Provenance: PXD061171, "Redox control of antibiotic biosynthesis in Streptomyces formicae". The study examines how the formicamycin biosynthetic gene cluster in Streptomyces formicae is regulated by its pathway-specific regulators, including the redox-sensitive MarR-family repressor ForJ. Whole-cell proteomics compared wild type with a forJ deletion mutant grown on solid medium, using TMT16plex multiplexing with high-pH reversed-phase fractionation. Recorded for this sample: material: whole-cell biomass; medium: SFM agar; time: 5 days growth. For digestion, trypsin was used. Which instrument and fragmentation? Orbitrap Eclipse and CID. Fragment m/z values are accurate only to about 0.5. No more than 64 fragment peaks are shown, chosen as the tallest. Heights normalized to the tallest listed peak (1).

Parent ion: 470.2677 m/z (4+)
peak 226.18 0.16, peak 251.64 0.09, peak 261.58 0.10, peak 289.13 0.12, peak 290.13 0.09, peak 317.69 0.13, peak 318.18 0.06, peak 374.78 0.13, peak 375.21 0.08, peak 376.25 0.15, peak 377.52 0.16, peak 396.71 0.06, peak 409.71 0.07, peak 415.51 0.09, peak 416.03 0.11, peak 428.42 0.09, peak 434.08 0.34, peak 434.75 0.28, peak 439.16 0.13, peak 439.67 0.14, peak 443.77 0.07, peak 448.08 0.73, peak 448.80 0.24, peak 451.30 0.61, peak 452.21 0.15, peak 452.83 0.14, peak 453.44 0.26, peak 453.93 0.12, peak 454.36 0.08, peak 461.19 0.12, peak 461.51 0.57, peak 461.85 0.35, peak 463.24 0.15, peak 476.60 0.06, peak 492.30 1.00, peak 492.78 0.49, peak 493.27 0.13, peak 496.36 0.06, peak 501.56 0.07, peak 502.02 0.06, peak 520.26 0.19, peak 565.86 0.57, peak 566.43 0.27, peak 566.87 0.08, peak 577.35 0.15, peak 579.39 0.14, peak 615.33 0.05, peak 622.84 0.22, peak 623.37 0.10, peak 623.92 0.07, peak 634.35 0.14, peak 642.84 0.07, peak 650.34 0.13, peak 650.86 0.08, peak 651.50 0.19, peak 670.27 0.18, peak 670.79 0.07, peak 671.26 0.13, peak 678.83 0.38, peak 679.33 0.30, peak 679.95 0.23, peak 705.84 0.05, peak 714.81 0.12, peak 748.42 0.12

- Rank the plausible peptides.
  [TMTpro]-ASGGGNFPHVAGAK[TMTpro] (99%)

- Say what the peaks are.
  226.18 (y1²⁺); 376.25 (b1); 443.77 (y6²⁺); 448.08 (b7²⁺); 451.30 (y1); 452.21 (y1 M+1); 463.24 (b2); 492.78 (y7²⁺); 520.26 (b3); 565.86 (y8²⁺); 577.35 (b4); 579.39 (y3); 622.84 (y9²⁺); 634.35 (b5); 650.34 (y4 or b11²⁺); 651.50 (y10²⁺); 678.83 (b12²⁺); 714.81 (b13²⁺); 748.42 (b6)

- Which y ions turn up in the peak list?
  y1, y3, y6, y7, y8, y9 and y10.

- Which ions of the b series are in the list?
  b1, b2, b3, b4, b5, b6, b7, b12 and b13.

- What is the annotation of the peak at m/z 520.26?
  The peak at m/z 520.26 is assigned to b3, which represents the first 3 residues (ASG), charge 1+.

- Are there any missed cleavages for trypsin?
  No, none.